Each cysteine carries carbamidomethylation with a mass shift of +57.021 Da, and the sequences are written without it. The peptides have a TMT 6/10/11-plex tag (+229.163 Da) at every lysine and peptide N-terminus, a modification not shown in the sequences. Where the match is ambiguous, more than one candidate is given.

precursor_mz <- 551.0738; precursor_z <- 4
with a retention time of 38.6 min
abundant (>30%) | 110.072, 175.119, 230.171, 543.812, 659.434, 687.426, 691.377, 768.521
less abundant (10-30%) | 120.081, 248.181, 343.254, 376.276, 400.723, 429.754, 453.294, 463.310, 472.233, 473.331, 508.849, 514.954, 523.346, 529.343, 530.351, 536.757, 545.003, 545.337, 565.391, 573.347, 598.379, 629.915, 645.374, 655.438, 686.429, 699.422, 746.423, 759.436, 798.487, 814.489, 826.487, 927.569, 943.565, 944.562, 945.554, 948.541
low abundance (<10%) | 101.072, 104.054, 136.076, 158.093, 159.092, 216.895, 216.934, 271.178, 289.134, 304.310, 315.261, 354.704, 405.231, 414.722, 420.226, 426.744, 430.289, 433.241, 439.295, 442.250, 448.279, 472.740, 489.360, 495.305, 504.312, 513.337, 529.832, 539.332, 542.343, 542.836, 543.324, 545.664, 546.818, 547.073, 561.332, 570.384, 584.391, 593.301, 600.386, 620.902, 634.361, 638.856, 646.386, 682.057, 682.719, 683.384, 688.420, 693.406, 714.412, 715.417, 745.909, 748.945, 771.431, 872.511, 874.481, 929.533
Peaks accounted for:
mz,ion
110.072,H immonium
120.081,F immonium
159.092,W immonium
230.171,whole tag
376.276,y_1
414.722,b_5++
448.279,b_2
463.310,y_2
472.233,b_6++
504.312,y_9+++
508.849,y_5++
514.954,b_9+++
536.757,b_7++
546.818,prec-NH3++++
547.073,prec-NH3++++ iso1
565.391,y_6++
593.301,b_8++
620.902,y_7-H2O++
629.915,y_7++
634.361,b_3
659.434,y_4
687.426,y_8++
691.377,b_4
715.417,internal-DELK
Best hit: FAWGHDELKPVSK - very strong, 99%
Molecular formula: C95[13C]12H164N21[15N]3O25
Monoisotopic mass: 2200.2613 Da
Mass error: +2.2 ppm
Matched intensity: 36%
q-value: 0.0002
Source protein: Endoplasmic reticulum mannosyl-oligosaccharide 1,2-alpha-mannosidase (Man1b1, B2GUY0)
Protein's organism: Rattus norvegicus
Neutral mass: 2200.266 Da
Residues the ladder does not order: F1-A2, P10-V11

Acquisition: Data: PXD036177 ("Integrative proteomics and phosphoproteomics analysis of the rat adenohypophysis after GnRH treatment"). The sample was obtained from Rattus norvegicus. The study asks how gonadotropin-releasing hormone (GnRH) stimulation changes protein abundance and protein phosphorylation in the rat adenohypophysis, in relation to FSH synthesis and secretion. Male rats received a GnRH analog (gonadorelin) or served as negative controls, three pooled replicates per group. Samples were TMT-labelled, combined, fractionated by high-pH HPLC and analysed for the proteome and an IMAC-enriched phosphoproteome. Conditions of this sample: material: adenohypophysis; multiplexed conditions: negative control and GnRH (gonadorelin) treated. Enzyme used for proteolysis: trypsin. Fragment spectra were generated by HCD and measured on Q Exactive HF.